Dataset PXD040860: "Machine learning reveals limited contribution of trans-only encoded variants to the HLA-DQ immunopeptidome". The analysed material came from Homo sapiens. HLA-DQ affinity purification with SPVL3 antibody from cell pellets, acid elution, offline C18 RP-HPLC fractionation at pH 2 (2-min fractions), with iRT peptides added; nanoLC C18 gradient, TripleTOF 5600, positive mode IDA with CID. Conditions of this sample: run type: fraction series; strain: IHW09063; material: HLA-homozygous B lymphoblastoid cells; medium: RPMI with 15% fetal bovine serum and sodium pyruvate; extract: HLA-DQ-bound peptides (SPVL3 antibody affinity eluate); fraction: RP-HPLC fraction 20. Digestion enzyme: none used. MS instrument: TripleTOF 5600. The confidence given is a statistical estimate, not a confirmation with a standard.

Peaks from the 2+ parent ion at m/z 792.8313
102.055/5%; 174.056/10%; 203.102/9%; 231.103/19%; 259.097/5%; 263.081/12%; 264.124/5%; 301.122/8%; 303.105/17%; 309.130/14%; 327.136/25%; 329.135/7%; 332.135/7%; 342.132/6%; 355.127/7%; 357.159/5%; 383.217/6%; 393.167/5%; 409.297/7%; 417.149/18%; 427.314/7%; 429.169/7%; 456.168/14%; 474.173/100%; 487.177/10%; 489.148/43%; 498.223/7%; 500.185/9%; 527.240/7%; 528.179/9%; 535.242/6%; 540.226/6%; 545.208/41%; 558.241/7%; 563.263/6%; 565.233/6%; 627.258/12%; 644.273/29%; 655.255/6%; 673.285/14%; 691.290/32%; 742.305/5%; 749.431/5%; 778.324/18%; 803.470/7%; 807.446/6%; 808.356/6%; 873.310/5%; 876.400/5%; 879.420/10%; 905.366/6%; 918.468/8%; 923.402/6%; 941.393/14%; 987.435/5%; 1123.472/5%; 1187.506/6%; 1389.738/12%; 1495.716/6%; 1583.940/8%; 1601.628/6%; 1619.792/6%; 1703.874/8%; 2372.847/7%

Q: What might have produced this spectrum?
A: [Acetyl]-MENGAVYSPTTEED 0.99

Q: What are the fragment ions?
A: 691.29 [y6], 778.32 [y7], 941.39 [y8], 174.06 [b1], 303.11 [b2], 417.15 [b3], 474.17 [b4], 545.21 [b5], 644.27 [b6], 673.29 [y6-18], 456.17 [b4-18], 528.18 [b5-17], 627.26 [b6-17], 203.10 [int. TT], 231.10 [int. TE], 259.10 [int. EE], 301.12 [int. ENG], 558.24 [int. PTTEE], 102.06 [imm(E)]